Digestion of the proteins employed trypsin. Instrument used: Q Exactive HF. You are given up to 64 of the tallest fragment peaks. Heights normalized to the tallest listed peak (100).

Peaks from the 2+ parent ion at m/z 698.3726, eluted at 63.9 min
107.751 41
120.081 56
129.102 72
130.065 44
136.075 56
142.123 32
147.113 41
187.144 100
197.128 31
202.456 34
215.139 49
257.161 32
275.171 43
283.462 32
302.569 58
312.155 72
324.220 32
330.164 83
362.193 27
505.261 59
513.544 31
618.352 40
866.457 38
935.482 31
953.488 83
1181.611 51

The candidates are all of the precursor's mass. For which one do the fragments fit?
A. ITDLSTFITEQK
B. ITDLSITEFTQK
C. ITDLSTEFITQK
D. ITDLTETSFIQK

Option A. Compare the matched b and y ions: 9 for A, 7 for B, 7 for C and 6 for D.

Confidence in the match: 0.99
Peak assignments: 120.081 immonium F; 129.102 y1-H2O; 147.113 y1; 187.144 a2; 197.128 b2-H2O; 215.139 b2; 257.161 y2-H2O; 275.171 y2; 312.155 b3-H2O; 330.164 b3; 505.261 y4; 618.352 y5; 866.457 y7; 935.482 y8-H2O; 953.488 y8; 1181.611 y10